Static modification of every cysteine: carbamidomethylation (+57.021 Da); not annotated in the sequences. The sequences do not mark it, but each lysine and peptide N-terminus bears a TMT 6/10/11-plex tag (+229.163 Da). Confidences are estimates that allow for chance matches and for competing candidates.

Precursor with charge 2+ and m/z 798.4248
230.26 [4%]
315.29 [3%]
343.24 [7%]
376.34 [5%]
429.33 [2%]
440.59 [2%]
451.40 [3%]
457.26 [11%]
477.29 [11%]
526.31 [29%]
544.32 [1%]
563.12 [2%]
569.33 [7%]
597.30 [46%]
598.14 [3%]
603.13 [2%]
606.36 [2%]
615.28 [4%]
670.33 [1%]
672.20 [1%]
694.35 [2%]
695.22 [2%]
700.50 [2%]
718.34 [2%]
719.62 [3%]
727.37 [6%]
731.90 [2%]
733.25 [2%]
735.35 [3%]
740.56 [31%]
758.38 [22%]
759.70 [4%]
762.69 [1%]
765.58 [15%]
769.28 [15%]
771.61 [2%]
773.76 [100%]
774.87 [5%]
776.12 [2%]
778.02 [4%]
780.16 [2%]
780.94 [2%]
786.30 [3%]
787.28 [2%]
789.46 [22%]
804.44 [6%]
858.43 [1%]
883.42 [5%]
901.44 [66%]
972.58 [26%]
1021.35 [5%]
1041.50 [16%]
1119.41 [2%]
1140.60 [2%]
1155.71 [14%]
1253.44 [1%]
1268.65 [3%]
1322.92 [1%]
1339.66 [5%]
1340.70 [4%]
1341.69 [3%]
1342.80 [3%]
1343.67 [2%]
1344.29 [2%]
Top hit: INS[Phospho]APPTETK
Posterior probability: 99%
Mods: phosphorylation on S3
Calculated mass: 1594.8373 Da
Precursor error: -1.4 ppm
Share of listed intensity explained: 49%
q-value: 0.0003
Species: Homo sapiens
Peak annotations: 315.29: a(1) | 343.24: b(1) | 376.34: y(1) | 429.33: a(2) | 451.40: y(6)^2 | 457.26: b(2) | 477.29: y(2) | 526.31: b(3)-98 | 597.30: b(4)-98 | 598.14: b(4)-98 M+1 | 606.36: y(3) | 694.35: b(5)-98 | 789.46: parent-18^2 | 804.44: y(5) | 883.42: y(6)-18 | 901.44: y(6) | 972.58: y(7) | 1041.50: y(8)-98 | 1155.71: y(9)-98

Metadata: Taxon: Homo sapiens. Conditions of this sample: strain: HEK293T; material: cells; extract: phosphopeptide enrichment (Fe-NTA); fraction: 5. The protease here was trypsin. The instrument in this experiment was Orbitrap Fusion Lumos; ions were fragmented by CID. Fragment tolerance: 0.5 m/z.